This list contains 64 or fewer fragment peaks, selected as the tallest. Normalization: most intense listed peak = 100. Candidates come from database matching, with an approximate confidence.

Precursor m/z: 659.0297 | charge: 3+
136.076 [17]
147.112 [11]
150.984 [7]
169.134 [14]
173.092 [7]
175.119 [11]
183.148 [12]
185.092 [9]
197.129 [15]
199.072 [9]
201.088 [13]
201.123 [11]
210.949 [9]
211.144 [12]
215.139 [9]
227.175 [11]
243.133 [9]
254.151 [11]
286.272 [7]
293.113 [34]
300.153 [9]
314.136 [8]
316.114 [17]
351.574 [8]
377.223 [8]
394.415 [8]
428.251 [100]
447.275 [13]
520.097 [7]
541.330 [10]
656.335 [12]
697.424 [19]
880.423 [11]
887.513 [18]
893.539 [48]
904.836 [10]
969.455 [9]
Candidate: LEGQDLPSELPVGVIPPSK - near certain
Modified residues: none
Elemental formula: C89H147N21O29
Calculated mass: 1974.0674 Da
Precursor error: -0.0 ppm
Backbone bonds with an ion: 9 of 18
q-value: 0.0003
Protein: Uncharacterized protein (TRIADDRAFT_18691, B3RLI5)
Precursor neutral mass: 1974.067 Da
Labelled peaks:
136.076 [17] = none
147.112 [11] = y(1)
150.984 [7] = none
169.134 [14] = internal PV-CO
173.092 [7] = none
175.119 [11] = none
183.148 [12] = internal LP-CO
185.092 [9] = internal PS
197.129 [15] = internal PV
199.072 [9] = none
201.088 [13] = none
201.123 [11] = none
210.949 [9] = none
211.144 [12] = internal LP
215.139 [9] = a(2)
227.175 [11] = none
243.133 [9] = b(2)
254.151 [11] = internal PVG
286.272 [7] = none
293.113 [34] = none
300.153 [9] = b(3)
314.136 [8] = internal PSE
316.114 [17] = none
351.574 [8] = none
377.223 [8] = none
394.415 [8] = none
428.251 [100] = y(4)
447.275 [13] = y(9) 2+
520.097 [7] = none
541.330 [10] = y(5)
656.335 [12] = b(6)
697.424 [19] = y(7)
880.423 [11] = none
887.513 [18] = none
893.539 [48] = y(9)
904.836 [10] = none
969.455 [9] = b(9)

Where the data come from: Sampled organism(s): Trichoplax sp. H2. Conditions of this sample: material: whole animals. Proteins were subjected to digestion with trypsin. Tandem mass spectra were obtained on Q Exactive by means of HCD fragmentation.